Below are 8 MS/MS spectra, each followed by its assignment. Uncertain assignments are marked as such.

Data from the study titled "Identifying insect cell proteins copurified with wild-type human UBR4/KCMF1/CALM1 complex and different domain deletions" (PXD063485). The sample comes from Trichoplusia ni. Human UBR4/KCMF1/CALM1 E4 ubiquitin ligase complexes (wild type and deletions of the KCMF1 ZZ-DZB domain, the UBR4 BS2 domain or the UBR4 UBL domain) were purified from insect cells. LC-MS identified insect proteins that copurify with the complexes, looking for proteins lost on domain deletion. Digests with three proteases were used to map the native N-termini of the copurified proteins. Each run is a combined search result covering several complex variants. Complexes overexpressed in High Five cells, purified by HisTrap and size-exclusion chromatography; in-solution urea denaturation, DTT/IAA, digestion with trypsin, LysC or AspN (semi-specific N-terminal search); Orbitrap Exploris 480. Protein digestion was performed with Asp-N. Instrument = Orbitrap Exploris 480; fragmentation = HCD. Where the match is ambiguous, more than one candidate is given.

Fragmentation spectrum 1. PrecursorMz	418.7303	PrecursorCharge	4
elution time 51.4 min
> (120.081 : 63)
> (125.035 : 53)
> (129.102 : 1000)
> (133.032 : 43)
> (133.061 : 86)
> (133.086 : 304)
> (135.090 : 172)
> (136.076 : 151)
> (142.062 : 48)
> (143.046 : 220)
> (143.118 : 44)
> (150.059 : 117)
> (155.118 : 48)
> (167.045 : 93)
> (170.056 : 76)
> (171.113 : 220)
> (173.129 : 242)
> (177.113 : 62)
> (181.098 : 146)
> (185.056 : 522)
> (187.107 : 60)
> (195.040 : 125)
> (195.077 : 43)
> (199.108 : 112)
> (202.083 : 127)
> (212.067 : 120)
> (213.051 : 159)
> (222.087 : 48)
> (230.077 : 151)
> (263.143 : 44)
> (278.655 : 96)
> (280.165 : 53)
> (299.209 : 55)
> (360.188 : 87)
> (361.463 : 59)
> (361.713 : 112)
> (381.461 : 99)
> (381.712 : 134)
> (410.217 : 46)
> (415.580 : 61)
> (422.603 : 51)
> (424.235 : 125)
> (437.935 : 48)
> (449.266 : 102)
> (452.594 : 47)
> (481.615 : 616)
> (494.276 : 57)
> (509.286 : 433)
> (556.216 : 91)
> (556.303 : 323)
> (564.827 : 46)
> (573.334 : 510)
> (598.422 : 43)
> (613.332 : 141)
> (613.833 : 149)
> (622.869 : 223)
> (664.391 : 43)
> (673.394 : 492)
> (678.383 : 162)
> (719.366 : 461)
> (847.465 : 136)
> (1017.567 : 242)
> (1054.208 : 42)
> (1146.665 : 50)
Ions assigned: 136.076 = immonium Y, 143.118 = internal-GL-28, 150.059 = y1, 171.113 = internal-GL, 181.098 = internal-PT-18, 199.108 = internal-PT, 202.083 = a2, 212.067 = b2-18, 213.051 = b2-17, 230.077 = b2, 263.143 = y2, 278.655 = y4^2, 299.209 = internal-KGL, 360.188 = y5^2, 361.463 = y12^4, 415.580 = y10^3, 424.235 = y6^2, 449.266 = y11^3, 481.615 = y12^3, 509.286 = y8^2, 556.303 = y4, 564.827 = y9-17^2, 573.334 = y9^2, 622.869 = y10^2, 664.391 = y11-18^2, 673.394 = y11^2, 719.366 = y5, 847.465 = y6, 1017.567 = y8
Suggested sequence: DNPTVKGLKYHRLM
Probability: 0.99
Matched intensity: 54%
Protein: Uncharacterized protein LOC113496134 (LOC113496134, A0A7E5VRY9)
Residues: 352-365

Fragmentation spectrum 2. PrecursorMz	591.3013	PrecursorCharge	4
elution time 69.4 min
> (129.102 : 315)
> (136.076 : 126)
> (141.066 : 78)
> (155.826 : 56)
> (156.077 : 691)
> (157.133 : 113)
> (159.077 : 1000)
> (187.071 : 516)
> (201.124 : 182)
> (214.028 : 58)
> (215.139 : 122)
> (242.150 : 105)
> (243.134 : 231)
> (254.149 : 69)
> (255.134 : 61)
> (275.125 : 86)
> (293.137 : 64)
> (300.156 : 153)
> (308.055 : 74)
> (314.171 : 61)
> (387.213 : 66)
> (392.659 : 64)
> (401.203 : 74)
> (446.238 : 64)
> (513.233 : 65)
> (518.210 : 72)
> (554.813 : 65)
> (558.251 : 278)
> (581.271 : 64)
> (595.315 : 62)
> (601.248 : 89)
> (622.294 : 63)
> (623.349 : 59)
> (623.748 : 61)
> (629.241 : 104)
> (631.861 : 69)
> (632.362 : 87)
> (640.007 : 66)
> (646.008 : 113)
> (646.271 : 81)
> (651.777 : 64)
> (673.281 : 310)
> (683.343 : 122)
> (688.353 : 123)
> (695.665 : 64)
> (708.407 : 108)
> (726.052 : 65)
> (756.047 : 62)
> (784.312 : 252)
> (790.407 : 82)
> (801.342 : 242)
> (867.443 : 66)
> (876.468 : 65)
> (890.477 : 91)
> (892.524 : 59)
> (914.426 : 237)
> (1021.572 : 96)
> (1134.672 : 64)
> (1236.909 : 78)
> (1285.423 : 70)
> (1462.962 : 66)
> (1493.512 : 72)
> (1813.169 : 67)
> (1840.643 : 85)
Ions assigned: 156.077 = y1, 159.077 = a2, 187.071 = b2, 201.124 = internal-VT, 215.139 = internal-LE-28, 242.150 = internal-LQ, 243.134 = internal-LE, 275.125 = y2-18, 293.137 = y2, 300.156 = b3, 314.171 = internal-ALE, 392.659 = y7-17^2, 513.233 = y9-17^2, 558.251 = y5, 595.315 = b11-18^2, 673.281 = y6, 688.353 = y18^3, 726.052 = y19^3, 784.312 = y7-17, 790.407 = y14-17^2, 801.342 = y7, 867.443 = y15^2, 876.468 = b8-18, 914.426 = y8
Suggested sequence: DALEVTHKLEALQIQN[+0.9840]GHAHH
Probability: 0.90
Matched intensity: 61%
Protein: Uncharacterized abhydrolase domain-containing protein DDB_G0269086-like (LOC113499605, A0A7E5W617)
Residues: 413-433

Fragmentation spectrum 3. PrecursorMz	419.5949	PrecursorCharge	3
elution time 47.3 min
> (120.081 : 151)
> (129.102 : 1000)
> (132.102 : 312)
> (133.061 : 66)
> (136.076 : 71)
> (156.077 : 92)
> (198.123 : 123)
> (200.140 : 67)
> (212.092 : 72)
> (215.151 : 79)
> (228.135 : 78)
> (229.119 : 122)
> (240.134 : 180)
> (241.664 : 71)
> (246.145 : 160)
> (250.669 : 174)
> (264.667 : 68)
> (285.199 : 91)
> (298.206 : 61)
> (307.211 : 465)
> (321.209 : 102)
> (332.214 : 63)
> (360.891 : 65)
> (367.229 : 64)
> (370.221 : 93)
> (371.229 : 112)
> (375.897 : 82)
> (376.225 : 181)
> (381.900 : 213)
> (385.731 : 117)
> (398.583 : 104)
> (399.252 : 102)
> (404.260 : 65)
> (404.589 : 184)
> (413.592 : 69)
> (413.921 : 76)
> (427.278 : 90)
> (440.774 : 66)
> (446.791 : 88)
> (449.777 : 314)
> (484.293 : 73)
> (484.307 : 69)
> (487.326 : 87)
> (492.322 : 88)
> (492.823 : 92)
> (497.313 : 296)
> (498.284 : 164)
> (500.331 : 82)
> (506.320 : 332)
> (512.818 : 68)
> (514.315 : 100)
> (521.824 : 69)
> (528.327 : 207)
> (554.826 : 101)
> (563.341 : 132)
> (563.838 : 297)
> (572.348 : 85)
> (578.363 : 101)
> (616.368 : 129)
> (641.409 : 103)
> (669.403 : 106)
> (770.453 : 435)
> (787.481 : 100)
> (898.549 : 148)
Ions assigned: 264.667 = b4^2, 321.209 = b5^2, 492.322 = y8^2, 492.823 = y8^2 13C, 497.313 = b8-18^2, 500.331 = a4, 506.320 = b8^2, 528.327 = b4, 641.409 = b5
Suggested sequence: DRKKIKLEQP via the M+2 peak
Probability: 0.35

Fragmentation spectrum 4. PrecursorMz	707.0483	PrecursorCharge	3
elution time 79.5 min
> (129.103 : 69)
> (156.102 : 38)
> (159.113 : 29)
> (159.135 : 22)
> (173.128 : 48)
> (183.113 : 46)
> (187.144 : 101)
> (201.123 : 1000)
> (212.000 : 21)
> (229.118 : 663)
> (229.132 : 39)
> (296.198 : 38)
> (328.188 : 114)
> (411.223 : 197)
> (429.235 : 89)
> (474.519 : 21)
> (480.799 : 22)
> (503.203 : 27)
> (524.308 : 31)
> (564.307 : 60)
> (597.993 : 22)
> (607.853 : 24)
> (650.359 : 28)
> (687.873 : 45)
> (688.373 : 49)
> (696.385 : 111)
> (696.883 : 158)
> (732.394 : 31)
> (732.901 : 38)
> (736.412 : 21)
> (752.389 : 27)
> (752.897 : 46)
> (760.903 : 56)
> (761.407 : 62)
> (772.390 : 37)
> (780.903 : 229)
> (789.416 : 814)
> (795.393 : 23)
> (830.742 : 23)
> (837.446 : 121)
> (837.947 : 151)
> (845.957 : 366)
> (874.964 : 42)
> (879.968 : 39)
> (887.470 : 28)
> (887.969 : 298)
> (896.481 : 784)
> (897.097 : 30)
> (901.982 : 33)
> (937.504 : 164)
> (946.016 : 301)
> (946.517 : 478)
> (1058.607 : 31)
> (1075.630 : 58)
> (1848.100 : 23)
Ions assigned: 201.123 = a2, 229.118 = b2, 328.188 = b3, 411.223 = b4-18, 429.235 = b4, 503.203 = internal-GEC[+57.0215]R, 524.308 = b5-18, 597.993 = y15^3, 607.853 = y10-17^2, 650.359 = y5, 687.873 = y11-17^2, 688.373 = y11-17^2 13C, 696.385 = y11^2, 696.883 = y11^2 13C, 752.389 = y12-17^2, 752.897 = y12-17^2 13C, 760.903 = y12^2, 761.407 = y12^2 13C, 780.903 = y13-17^2, 789.416 = y13^2, 837.446 = y14-17^2, 837.947 = y14-17^2 13C, 845.957 = y14^2, 887.470 = y15-18^2, 887.969 = y15-17^2, 896.481 = y15^2, 937.504 = y16-17^2, 946.016 = y16^2, 946.517 = y16^2 13C, 1058.607 = y9-17, 1075.630 = y9
Suggested sequence: DIVTIGEC[+57.0215]RPLSKTIRFN
Probability: 0.90
Matched intensity: 88%
Protein: Small ribosomal subunit protein uS17 (LOC113499276, A0A7E5W4F0)
Residues: 122-139

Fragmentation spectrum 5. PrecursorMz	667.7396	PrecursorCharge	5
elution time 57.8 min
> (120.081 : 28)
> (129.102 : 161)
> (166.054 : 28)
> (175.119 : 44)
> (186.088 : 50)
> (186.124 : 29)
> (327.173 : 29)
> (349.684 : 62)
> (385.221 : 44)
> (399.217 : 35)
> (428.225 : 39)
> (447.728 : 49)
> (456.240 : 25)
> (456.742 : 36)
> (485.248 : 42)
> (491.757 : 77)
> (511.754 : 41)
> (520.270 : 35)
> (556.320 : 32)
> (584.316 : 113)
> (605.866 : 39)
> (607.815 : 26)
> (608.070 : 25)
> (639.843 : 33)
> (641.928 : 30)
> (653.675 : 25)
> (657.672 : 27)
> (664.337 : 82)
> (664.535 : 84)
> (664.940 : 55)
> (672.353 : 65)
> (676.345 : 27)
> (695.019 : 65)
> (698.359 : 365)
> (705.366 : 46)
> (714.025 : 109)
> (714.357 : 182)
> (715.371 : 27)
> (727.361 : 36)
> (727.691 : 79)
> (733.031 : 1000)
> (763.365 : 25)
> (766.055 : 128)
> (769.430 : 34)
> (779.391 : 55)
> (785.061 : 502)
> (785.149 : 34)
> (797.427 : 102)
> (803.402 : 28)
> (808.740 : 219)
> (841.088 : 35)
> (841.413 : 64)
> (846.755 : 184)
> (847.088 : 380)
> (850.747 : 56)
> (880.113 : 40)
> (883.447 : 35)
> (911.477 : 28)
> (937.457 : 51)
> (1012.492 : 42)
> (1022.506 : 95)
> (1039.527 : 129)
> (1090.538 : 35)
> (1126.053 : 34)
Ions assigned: 175.119 = y1, 186.088 = internal-NA, 349.684 = b7^2, 399.217 = b8^2, 428.225 = b4, 447.728 = b9-17^2, 456.240 = b9^2, 485.248 = b5, 491.757 = b10^2, 511.754 = b11-17^2, 520.270 = b11^2, 556.320 = a6, 584.316 = b6, 664.337 = precursor-17^5, 664.535 = precursor-17^5 13C, 695.019 = y18^3, 698.359 = b7, 714.025 = y19^3, 714.357 = y19^3 13C, 733.031 = y20^3, 766.055 = y21^3, 769.430 = a8, 785.061 = y22^3, 797.427 = b8, 808.740 = y23^3, 846.755 = y24^3, 847.088 = y24^3 13C, 883.447 = y15-17^2, 911.477 = b9, 1022.506 = b11-17, 1039.527 = b11, 1090.538 = y20-17^2
Suggested sequence: DRGVGVNVNAGVGGGGWGEEEERKPRPIGTER
Probability: 0.90
Matched intensity: 76%
Protein: Ankyrin repeat domain-containing protein 17 isoform X1 (LOC113496677, A0A7E5VUF2)
Residues: 2451-2482

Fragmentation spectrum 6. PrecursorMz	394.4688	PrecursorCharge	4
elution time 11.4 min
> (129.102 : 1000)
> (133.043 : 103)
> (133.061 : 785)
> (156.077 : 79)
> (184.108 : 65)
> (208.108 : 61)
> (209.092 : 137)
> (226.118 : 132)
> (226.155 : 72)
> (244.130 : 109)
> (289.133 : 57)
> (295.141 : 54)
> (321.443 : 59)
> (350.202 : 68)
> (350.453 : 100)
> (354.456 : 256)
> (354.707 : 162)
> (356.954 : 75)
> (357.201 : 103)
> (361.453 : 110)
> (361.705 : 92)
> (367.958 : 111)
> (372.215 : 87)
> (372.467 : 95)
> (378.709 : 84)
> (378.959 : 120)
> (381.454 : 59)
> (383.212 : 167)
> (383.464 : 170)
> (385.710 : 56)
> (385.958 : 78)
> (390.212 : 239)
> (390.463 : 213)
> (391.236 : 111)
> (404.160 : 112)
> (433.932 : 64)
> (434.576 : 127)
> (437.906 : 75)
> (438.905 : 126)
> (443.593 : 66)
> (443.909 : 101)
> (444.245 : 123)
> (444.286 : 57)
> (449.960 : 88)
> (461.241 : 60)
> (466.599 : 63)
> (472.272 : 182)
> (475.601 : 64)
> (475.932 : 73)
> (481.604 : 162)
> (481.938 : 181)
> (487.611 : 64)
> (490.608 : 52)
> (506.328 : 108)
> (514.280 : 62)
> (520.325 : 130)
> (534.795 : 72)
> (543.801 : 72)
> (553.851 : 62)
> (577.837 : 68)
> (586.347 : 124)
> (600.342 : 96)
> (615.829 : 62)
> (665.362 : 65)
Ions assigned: 133.043 = immonium C(cam), 133.061 = y1, 226.118 = b2-18, 244.130 = b2, 390.212 = precursor-17^4, 390.463 = precursor-17^4 13C, 391.236 = y10^3, 404.160 = b3, 443.909 = b11^3, 444.245 = b11^3 13C, 481.604 = b12^3, 481.938 = b12^3 13C, 514.280 = internal-KC[+57.0215]PK, 577.837 = y10-17^2, 586.347 = y10^2, 615.829 = b10^2, 665.362 = b11^2
Suggested sequence: DKC[+57.0215]PKC[+57.0215]KGKKVLN
Probability: 0.65

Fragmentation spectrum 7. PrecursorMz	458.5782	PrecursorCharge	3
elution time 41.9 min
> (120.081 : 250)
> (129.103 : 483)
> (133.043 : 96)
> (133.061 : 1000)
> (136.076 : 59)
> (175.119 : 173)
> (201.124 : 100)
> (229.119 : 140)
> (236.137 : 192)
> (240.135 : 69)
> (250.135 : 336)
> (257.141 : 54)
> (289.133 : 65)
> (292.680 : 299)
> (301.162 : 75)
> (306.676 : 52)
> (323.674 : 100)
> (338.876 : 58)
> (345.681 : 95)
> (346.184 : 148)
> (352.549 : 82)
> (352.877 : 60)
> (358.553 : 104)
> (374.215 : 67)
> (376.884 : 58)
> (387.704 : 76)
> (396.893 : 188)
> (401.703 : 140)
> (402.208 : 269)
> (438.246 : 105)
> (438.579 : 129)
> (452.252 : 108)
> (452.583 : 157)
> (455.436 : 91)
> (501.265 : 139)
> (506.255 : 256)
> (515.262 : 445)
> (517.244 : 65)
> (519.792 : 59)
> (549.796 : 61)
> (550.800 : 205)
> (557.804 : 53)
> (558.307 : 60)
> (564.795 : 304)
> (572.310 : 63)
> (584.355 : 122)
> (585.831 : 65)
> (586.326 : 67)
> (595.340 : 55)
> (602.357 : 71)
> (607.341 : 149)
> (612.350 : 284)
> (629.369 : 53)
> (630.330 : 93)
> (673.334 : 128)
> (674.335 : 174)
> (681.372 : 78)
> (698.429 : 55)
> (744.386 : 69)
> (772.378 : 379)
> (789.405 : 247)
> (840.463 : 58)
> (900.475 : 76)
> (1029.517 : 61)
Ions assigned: 133.043 = immonium C(cam), 133.061 = y1, 229.119 = y2-17, 250.135 = b5^2, 289.133 = internal-C[+57.0215]K, 292.680 = y5-18^2, 301.162 = b3, 306.676 = b6^2, 374.215 = a4, 402.208 = b4, 452.583 = precursor-18^3, 506.255 = b9-18^2, 515.262 = b9^2, 517.244 = internal-C[+57.0215]KEV, 564.795 = b10^2, 584.355 = a6, 602.357 = y5, 612.350 = b6, 744.386 = a7, 772.378 = b7, 900.475 = b8, 1029.517 = b9
Suggested sequence: SGRTPLC[+57.0215]KEVLN
Probability: 0.99
Matched intensity: 49%

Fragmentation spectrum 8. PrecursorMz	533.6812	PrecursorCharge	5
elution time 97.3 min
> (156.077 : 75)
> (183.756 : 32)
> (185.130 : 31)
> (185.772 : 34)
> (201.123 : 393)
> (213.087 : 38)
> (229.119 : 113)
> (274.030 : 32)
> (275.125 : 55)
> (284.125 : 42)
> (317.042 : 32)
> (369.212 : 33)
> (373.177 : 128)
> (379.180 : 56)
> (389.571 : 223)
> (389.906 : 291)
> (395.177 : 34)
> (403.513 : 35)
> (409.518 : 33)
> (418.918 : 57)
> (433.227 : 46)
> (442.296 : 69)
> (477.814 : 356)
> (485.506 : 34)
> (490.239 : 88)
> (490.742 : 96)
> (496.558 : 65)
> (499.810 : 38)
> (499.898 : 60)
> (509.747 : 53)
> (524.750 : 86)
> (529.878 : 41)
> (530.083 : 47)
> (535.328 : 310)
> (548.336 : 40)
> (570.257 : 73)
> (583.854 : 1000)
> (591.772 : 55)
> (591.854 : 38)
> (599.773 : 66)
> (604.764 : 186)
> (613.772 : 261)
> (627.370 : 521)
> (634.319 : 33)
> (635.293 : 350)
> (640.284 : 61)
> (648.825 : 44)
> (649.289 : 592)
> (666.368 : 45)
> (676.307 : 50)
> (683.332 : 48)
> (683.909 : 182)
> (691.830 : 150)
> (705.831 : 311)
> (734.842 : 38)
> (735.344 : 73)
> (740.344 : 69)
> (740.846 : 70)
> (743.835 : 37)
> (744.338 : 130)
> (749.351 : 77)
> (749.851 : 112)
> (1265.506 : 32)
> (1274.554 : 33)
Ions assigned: 185.130 = internal-AL, 201.123 = internal-LS, 213.087 = internal-PD, 284.125 = internal-PDA, 369.212 = internal-ALSP, 389.571 = y11^3, 389.906 = y11^3 13C, 409.518 = b10^3, 442.296 = y8^2, 477.814 = y9^2, 490.239 = b8^2, 490.742 = b8^2 13C, 499.898 = b13^3, 529.878 = precursor-18^5, 530.083 = precursor-18^5 13C, 535.328 = y10^2, 570.257 = b9^2, 583.854 = y11^2, 604.764 = b10-18^2, 613.772 = b10^2, 627.370 = y12^2, 640.284 = b11-18^2, 649.289 = b11^2, 683.909 = y13^2, 705.831 = b12^2, 740.344 = b13-18^2, 740.846 = b13-18^2 13C, 749.351 = b13^2, 749.851 = b13^2 13C
Suggested sequence: DVRAHREDC[+57.0215]SALSPDAIARLLRAA via the M+1 peak
Probability: 0.90
Matched intensity: 71%
Protein: [histone H3]-trimethyl-L-lysine(4) demethylase (LOC113495873, A0A7E5VQQ5)
Residues: 883-906